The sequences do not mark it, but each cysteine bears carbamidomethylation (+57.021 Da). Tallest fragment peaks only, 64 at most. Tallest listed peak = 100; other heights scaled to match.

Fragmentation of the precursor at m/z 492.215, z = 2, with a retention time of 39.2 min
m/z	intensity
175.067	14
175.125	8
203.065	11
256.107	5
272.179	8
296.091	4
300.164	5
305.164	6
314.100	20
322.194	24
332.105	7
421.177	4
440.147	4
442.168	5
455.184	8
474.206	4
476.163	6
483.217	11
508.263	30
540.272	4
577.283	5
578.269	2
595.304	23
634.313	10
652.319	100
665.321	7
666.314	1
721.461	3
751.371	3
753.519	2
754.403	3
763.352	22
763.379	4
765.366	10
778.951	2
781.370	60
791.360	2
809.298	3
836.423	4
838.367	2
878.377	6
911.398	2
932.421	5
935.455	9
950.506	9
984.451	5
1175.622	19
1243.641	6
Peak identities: 508.26: y(3) +WFR, 595.30: y(4) +S, 652.32: y(5) +G, 781.37: y(6) +E, 203.07: b(2) +DS, 332.11: b(3) +E, 476.16: b(5) +GS, 809.30: b(7) +WF, 305.16: y(2)-NH3, 577.28: y(4)-H2O, 578.27: y(4)-NH3, 634.31: y(5)-H2O, 763.35: y(6)-H2O, 314.10: b(3)-H2O, 483.22: parent-H2O²⁺
Assignment: DSEGSWFR
Probability: 0.99
Close rivals: none in contention
Matched intensity: 61% | Cleavages seen: 5 of 7 | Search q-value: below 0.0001 | Protein match: Protein NipSnap homolog 1 (Nipsnap1, O55125) | Organism: Mus musculus | Measured neutral mass: 982.415 Da

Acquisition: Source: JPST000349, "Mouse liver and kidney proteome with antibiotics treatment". The sample derives from Mus musculus. The protease used was trypsin. MS instrument: TripleTOF 5600.